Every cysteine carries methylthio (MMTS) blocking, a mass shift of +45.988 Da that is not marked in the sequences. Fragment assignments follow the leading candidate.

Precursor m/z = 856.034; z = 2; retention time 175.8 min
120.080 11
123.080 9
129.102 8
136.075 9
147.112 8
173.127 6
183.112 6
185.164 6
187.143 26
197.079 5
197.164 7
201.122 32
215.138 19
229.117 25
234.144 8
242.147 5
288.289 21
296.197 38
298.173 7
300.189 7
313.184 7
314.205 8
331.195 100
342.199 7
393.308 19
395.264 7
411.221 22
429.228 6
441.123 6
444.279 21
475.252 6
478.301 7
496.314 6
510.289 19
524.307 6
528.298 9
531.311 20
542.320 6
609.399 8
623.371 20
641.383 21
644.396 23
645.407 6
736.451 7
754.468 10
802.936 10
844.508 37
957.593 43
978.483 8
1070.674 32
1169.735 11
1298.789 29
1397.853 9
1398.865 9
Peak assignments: 147.11 (y1 +K), 234.14 (y2 +S), 331.20 (y3 +P), 444.28 (y4 +L), 531.31 (y5 +S), 644.40 (y6 +L), 844.51 (y8 +SL), 957.59 (y9 +L), 1070.67 (y10 +L), 1169.74 (y11 +V), 1298.79 (y12 +E), 1397.85 (y13 +V), 201.12 (b2 +IS), 314.21 (b3 +I), 542.32 (b5 +VE), 641.38 (b6 +V), 754.47 (b7 +L), 129.10 (y1-H2O), 313.18 (y3-H2O), 183.11 (b2-H2O), 296.20 (b3-H2O), 395.26 (b4-H2O), 524.31 (b5-H2O), 623.37 (b6-H2O), 736.45 (b7-H2O), 173.13 (a2), 229.12 (int(VE)), 298.17 (int(SLP)), 300.19 (int(SIV)), 342.20 (int(IVE)), 1398.87 (y13 isotope)
Top candidate: ISIVEVLLSLLSLPSK
Posterior probability: 0.99
Also possible: none
Bond coverage: 13 of 15; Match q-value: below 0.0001; From protein: eIF-2-alpha kinase activator GCN1 (GCN1, P33892); Protein positions: 997-1012

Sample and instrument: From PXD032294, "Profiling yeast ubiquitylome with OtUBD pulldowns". The sample analysed here came from Saccharomyces cerevisiae. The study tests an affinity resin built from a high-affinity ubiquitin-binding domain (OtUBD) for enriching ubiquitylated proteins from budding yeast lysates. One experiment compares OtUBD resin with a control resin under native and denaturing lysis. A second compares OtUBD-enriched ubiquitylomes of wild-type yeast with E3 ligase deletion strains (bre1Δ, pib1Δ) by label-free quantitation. Recorded for this sample: material: whole cell lysate, affinity pulldown eluate; medium: YPD; time: mid-exponential phase. Cleavage enzyme: trypsin. Analysis was carried out on Q Exactive.